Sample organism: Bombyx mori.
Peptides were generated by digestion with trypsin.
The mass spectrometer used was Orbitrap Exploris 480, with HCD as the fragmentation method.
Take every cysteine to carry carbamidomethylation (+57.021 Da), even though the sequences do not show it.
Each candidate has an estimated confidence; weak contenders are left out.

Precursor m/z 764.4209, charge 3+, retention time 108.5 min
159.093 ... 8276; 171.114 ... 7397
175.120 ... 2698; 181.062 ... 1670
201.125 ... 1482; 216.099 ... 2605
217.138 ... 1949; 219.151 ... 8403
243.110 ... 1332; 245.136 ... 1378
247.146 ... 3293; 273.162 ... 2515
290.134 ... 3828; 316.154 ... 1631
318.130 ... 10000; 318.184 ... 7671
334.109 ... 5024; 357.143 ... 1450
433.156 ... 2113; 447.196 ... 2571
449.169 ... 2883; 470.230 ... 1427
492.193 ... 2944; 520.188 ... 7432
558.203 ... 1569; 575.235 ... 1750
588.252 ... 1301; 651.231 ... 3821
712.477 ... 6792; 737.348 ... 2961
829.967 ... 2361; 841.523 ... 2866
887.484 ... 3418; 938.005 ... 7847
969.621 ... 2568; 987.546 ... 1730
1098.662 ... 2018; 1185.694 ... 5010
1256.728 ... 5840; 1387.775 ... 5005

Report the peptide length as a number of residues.
Peptide length = 21 residues.

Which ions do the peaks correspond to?
mz,ion
175.120,y1 +R
712.477,y6
841.523,y7 +E
969.621,y8 +K
1098.662,y9 +E
1185.694,y10 +S
1256.728,y11 +A
1387.775,y12 +M
829.967,y15++ +GTI
887.484,y16++ +N(+0.98)
938.005,y17++ +T
987.546,y18++ +V
171.114,b2 +AV
318.184,b3 +F
201.125,int. VT
217.138,int. IM-CO
219.151,int. VF-CO
245.136,int. IM
247.146,int. VF
316.154,int. VTN(+0.98)

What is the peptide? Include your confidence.
AVFVTN(+0.98)GTIMASEKEPLTLLR (0.99)

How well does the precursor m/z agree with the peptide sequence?
We calculate m/z 764.4154, so the error is +7.2 ppm.

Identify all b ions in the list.
b2 and b3.

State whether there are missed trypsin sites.
Missed cleavages: 1; C-terminal to K14.